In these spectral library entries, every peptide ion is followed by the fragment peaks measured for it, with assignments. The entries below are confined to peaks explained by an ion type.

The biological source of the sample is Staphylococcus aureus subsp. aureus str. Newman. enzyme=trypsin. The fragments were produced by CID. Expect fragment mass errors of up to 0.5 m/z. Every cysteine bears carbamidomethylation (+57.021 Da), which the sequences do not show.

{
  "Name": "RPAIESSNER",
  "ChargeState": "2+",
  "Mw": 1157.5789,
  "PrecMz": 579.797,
  "mass": [175.06, 550.38, 567.52, 570.99, 592.24, 721.33, 741.54, 905.45, 967.61, 1002.46, 1003.49],
  "rel": [0.027, 0.126, 0.117, 1.000, 0.048, 0.036, 0.023, 0.034, 0.021, 0.108, 0.047],
  "annotation": ["y1", "b5-NH3", "b5", "precursor-H2O^2", "y5", "y6", "b7", "y8", "b9-NH3", "y9", "y9 isotope"]
}
Reliability: 99%

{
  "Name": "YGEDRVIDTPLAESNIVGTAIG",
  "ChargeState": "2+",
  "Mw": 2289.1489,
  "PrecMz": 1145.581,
  "mass": [833.47, 937.22, 948.53, 949.52, 1031.70, 1049.61, 1050.59, 1051.89, 1108.46, 1241.84, 1242.85, 1259.67, 1260.78, 1342.95, 1459.79, 1460.86, 1773.91, 1775.00, 1873.07, 1874.05],
  "rel": [0.249, 0.179, 0.423, 0.190, 0.217, 0.523, 0.276, 0.707, 1.000, 0.345, 0.124, 0.192, 0.125, 0.114, 0.325, 0.106, 0.209, 0.184, 0.265, 0.158],
  "annotation": ["b7", "b17^2", "b8", "b8 isotope", "y11", "b9", "b9 isotope", "b20^2", "b21^2", "y13", "y13 isotope", "b11", "b11 isotope", "y14", "b13", "b13 isotope", "b16", "b16 isotope", "b17", "b17 isotope"]
}
Reliability: 99%